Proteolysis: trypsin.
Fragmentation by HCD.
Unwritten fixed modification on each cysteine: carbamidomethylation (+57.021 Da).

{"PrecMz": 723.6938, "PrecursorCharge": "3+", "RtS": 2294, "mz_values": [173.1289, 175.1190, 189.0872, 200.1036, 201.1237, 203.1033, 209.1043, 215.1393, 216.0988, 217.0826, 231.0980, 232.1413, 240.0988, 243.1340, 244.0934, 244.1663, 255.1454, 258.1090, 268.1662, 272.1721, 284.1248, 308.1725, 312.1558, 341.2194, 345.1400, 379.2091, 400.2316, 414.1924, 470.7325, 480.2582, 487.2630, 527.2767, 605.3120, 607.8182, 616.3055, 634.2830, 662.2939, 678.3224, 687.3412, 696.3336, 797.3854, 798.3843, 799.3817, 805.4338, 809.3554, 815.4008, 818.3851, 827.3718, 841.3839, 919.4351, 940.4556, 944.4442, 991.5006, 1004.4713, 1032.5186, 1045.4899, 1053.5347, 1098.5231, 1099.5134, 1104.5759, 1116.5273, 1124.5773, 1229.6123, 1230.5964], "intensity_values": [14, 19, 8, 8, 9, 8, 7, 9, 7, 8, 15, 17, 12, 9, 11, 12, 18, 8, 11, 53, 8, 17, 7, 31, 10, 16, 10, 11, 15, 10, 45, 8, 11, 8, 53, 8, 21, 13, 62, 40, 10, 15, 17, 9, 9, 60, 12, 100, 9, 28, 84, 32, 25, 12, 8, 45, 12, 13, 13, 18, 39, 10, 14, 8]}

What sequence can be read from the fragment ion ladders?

The neutral mass of the precursor (m/z 723.6938, 3+) is 2168.060 Da.

Take water plus a proton (19.018) as the start and read the y series from the C-terminus:
y1 175.1190: +156.1012 = R
y2 272.1721: +97.0531 = P
y3 400.2316: +128.0595 = Q
y4 487.2630: +87.0314 = S
y5 616.3055: +129.0425 = E
y6 687.3412: +71.0357 = A
y7 815.4008: +128.0596 = Q
y8 944.4442: +129.0434 = E
y9 1045.4899: +101.0457 = T
y10 1116.5273: +71.0374 = A
y11 1229.6123: +113.0850 = L/I
Between the last y ion and the whole peptide (MH+): 939.45 = residues not identified by this step

b fragments, read from the N-terminus, starting with one proton (1.007):
b(n) 308.1725: +307.1652 = residues not identified by this step
b(n) 379.2091: +71.0366 = A
b(n) 480.2582: +101.0491 = T
b(n) 696.3336: +216.0754 = a gap (could be D + T, or E + S, in either order)
b(n) 827.3718: +131.0382 = M
b(n) 940.4556: +113.0838 = L/I
b(n) 1053.5347: +113.0791 = L/I
b(n) 1124.5773: +71.0426 = A

Reading, N- to C-terminus: [gap 307.1652]AT[gap 216.0754]MLLATEQAESQPR (unresolved stretches are given as masses). I and L are not distinguished.

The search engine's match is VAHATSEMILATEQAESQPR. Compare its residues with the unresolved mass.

Gap 307.1652 -> VAH (307.164)
Gap 216.0754 -> SE (216.075)
The whole peptide comes to 2168.053 Da, against 2168.060 measured.

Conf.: firm
Peaks accounted for: 175.1190 -> y1, 272.1721 -> y2, 400.2316 -> y3, 487.2630 -> y4, 616.3055 -> y5, 687.3412 -> y6, 815.4008 -> y7, 944.4442 -> y8, 1045.4899 -> y9, 1116.5273 -> y10, 1229.6123 -> y11, 308.1725 -> b3, 379.2091 -> b4, 480.2582 -> b5, 696.3336 -> b7, 827.3718 -> b8, 414.1924 -> b8(2+), 940.4556 -> b9, 470.7325 -> b9(2+), 1053.5347 -> b10, 527.2767 -> b10(2+), 1124.5773 -> b11, 255.1454 -> y2-NH3, 797.3854 -> y7-H2O, 1098.5231 -> y10-H2O, 678.3224 -> b7-H2O, 809.3554 -> b8-H2O, 799.3817 -> a8, 189.0872 -> int TS, 200.1036 -> int QA, 203.1033 -> int TE-CO, 209.1043 -> int AH, 216.0988 -> int SQ, 217.0826 -> int SE, 231.0980 -> int TE, 240.0988 -> int EQ-H2O, 258.1090 -> int EQ, 345.1400 -> int ESQ